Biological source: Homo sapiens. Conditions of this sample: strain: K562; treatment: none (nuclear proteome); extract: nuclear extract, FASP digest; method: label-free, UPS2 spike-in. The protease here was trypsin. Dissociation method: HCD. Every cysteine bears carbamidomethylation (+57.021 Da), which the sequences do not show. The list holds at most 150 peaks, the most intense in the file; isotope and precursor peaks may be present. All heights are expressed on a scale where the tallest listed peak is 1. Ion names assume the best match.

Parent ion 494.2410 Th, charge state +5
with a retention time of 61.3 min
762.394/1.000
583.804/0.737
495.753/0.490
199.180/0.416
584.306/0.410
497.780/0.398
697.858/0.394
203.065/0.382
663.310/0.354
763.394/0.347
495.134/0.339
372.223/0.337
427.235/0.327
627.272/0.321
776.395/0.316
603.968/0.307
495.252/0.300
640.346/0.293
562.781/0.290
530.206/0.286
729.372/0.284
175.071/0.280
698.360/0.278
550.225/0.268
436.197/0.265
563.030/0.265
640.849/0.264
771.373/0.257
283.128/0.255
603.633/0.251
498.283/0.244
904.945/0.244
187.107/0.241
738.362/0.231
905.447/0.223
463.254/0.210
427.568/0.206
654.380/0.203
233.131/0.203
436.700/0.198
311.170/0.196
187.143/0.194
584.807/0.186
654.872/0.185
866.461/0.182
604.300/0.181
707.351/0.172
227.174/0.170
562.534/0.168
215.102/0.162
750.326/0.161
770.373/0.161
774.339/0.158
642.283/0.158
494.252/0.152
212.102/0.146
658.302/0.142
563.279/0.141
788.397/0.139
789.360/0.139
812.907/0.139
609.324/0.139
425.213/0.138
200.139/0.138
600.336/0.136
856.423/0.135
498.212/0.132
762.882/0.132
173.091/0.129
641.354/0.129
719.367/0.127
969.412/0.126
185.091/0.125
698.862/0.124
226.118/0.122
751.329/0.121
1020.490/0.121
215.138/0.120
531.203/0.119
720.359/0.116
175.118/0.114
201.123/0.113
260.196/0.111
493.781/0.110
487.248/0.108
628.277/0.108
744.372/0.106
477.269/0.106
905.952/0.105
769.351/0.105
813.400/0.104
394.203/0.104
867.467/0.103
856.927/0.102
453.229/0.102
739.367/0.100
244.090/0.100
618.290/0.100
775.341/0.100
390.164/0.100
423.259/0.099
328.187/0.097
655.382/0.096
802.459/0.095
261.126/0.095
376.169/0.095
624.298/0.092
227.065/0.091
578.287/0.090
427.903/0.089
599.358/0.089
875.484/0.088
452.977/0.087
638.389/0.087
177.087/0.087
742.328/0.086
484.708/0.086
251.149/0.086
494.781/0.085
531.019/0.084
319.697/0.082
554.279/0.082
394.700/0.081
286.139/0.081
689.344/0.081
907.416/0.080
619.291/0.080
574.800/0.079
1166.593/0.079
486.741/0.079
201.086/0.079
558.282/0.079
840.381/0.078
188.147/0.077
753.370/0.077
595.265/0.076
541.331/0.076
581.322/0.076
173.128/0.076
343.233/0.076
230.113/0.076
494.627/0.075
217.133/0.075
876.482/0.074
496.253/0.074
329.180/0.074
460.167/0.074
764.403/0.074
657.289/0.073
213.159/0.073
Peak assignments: 260.196 = y2; 423.259 = y3; 609.324 = y5; 738.362 = y6; 866.461 = y7; 497.780 = y8(2+); 1166.593 = y10; 583.804 = y10(2+); 640.346 = y11(2+); 427.235 = y11(3+); 697.858 = y12(2+); 812.907 = y14(2+); 856.423 = y15(2+); 904.945 = y16(2+); 603.633 = y16(3+); 203.065 = b2; 460.167 = b4; 531.203 = b5; 720.359 = y6-H2O; 574.800 = y10-H2O(2+); 689.344 = y12-NH3(2+); 753.370 = y13-H2O(2+); 175.071 = a2; 286.139 = internal-PST; 311.170 = internal-EAK-H2O; 329.180 = internal-EAK; 372.223 = internal-DKK; 530.206 = internal-PSTED; 427.568 = y11(3+)+i; 427.903 = y11(3+)+2i; 498.283 = y8(2+)+i; 584.306 = y10(2+)+i; 584.807 = y10(2+)+2i; 603.968 = y16(3+)+i; 604.300 = y16(3+)+2i; 640.849 = y11(2+)+i; 641.354 = y11(2+)+2i; 698.360 = y12(2+)+i; 698.862 = y12(2+)+2i; 739.367 = y6+i; 856.927 = y15(2+)+i; 867.467 = y7+i; 905.447 = y16(2+)+i; 905.952 = y16(2+)+2i
Suggested sequence: SDQEAKPSTEDLGDKKEGEYIK 0.99
Elemental formula: C104H167N27O42
Theoretical neutral mass: 2466.1762 Da
Protein: Small ubiquitin-related modifier 1 (SUMO1, P63165)
Protein positions: 2-23
Residues the ladder does not order: S1-D2, Q3-E4, T9-E10, G13-D14, G18-E19, I21-K22